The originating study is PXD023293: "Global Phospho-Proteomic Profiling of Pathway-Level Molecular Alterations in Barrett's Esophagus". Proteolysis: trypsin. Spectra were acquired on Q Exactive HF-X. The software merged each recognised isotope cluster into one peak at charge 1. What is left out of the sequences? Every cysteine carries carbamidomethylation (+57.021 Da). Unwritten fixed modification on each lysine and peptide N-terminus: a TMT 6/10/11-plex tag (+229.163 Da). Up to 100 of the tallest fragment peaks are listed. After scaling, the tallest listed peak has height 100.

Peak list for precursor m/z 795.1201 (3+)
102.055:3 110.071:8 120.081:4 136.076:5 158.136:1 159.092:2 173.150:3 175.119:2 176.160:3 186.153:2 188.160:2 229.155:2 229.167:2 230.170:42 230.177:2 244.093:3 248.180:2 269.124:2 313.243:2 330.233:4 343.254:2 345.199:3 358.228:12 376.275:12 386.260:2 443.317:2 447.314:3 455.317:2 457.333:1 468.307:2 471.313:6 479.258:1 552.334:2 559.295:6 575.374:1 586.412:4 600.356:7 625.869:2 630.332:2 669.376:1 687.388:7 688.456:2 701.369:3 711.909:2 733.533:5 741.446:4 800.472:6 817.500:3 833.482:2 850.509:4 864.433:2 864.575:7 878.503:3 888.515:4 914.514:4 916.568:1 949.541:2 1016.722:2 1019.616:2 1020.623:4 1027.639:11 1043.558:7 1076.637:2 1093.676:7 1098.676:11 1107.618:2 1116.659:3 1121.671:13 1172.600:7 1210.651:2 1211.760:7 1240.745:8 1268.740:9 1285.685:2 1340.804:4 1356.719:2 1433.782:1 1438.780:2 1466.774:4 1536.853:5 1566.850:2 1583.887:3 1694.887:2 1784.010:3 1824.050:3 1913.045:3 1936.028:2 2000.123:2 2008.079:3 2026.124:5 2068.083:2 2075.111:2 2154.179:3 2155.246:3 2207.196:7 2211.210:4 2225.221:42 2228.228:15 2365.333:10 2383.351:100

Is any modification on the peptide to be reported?
Nope.

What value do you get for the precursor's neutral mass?
The expression (m/z − 1.00728) × 3 evaluates to 2382.338 Da.

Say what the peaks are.
  376.275 y1+
  733.533 y2+
  864.575 y3+
  1027.639 y4+
  1098.676 y5+
  1211.760 y6+
  1340.804 y7+
  1583.887 y9+
  1784.010 y11+
  1913.045 y12+
  2026.124 y13+
  358.228 b1+
  471.313 b2+
  600.356 b3+
  687.388 b4+
  800.472 b5+
  914.514 b6+
  1043.558 b7+
  1172.600 b8+
  1285.685 b9+
  1356.719 b10+
  2008.079 b13+
  1566.850 y9-NH3+
  669.376 b4-H2O+
  330.233 a1+
  443.317 a2+
  2383.351 precursor+
  102.055 imm. E
  136.076 imm. Y
  230.170 cleaved tag

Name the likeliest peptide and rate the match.
QIESLNEELAYMKK
How sure: 0.99

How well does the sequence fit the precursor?
Theoretical m/z = 795.1218, thus error = -2.2 ppm.

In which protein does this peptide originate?
Keratin, type I cytoskeletal 12 (KRT12, Q99456), residues 252 to 265; the same sequence is also encoded elsewhere (other genes: 1).